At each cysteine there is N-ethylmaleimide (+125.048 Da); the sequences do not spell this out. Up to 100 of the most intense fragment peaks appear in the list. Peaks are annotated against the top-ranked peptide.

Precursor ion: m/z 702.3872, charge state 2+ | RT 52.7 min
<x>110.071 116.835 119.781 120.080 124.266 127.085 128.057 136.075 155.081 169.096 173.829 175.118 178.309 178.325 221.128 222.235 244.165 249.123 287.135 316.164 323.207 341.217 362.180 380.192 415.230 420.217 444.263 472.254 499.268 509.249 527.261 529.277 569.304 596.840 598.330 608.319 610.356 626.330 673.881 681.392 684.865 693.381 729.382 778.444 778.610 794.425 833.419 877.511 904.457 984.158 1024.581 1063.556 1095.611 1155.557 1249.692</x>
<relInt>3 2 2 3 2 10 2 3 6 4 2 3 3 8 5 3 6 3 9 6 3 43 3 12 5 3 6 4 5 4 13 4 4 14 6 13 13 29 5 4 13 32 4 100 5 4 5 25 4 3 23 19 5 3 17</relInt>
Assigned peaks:
120.080	immonium F
127.085	a2
155.081	b2
169.096	internal PA
244.165	y2
316.164	internal PAF
323.207	y3-H2O
341.217	y3
362.180	b5-H2O
380.192	b5
415.230	internal PAFV
499.268	a6
509.249	b6-H2O
527.261	b6
569.304	internal PGPAFV
596.840	y12++
598.330	a7
608.319	b7-H2O
610.356	y6
626.330	b7
673.881	y14++
681.392	y7
693.381	parent-H2O++
778.444	y8
794.425	b9
877.511	y9
1024.581	y10
1063.556	b12
1095.611	y11
1249.692	y13
Leading candidate: GPGPAFVPAPTAPPK
Estimated confidence: very strong
Other possibilities: none in contention
PTMs: none
Chemical formula: C67H102N16O17
Cleavages seen: 11 of 14
Organism: Rhodotorula toruloides
Observed mass: 1402.760 Da
Order taken from the database: P10-A12, P14-K15

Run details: Organisms in this study: Yarrowia lipolytica and Rhodotorula toruloides. Conditions of this sample: strain: IFO0880; material: cells; method: label-free data-dependent acquisition, Orbitrap Fusion Lumos. For digestion, trypsin was used. MS2 fragmentation method: HCD.